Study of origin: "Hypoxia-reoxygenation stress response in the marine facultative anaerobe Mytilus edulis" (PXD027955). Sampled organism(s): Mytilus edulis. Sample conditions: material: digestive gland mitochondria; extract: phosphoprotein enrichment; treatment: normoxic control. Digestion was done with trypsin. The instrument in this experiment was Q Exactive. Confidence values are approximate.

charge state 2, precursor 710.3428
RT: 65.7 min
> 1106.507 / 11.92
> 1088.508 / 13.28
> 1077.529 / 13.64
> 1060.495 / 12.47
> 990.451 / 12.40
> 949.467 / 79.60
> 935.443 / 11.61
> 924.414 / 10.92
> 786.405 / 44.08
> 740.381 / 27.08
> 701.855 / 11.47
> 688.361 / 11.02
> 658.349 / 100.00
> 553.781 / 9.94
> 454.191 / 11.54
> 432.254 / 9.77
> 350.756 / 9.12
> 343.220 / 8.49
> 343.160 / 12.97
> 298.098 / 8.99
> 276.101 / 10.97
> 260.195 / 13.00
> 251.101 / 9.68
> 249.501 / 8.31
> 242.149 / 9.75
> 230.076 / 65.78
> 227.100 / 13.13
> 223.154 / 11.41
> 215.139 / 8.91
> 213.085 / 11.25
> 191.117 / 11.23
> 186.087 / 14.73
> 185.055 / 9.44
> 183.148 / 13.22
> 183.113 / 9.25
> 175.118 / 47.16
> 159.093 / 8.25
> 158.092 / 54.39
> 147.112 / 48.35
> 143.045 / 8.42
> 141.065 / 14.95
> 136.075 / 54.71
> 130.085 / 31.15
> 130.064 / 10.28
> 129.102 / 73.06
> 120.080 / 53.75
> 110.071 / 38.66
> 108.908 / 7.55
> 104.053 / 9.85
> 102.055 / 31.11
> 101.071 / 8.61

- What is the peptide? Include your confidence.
  1. DNLQYQPESGLR: strong

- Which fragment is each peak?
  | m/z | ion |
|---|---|
| 175.118 | y1 |
| 432.254 | y4 |
| 658.349 | y6 |
| 786.405 | y7 |
| 949.467 | y8 |
| 1077.529 | y9 |
| 230.076 | b2 |
| 343.160 | b3 |
| 158.092 | y1-NH3 |
| 1060.495 | y9-NH3 |
| 454.191 | b4-NH3 |
| 227.100 | int(PE) |
| 242.149 | int(LQ) |
| 101.071 | immonium Q |
| 102.055 | immonium E |
| 136.075 | immonium Y |
| 159.093 | y1-NH3 13C |

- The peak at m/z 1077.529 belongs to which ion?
  mz=1077.529; ion=y9; description=the last 9 residues (QYQPESGLR), charge 1+

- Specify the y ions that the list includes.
  y1, y4, y6, y7, y8 and y9.

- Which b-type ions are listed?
  b2 and b3.

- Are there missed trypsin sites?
  No, none.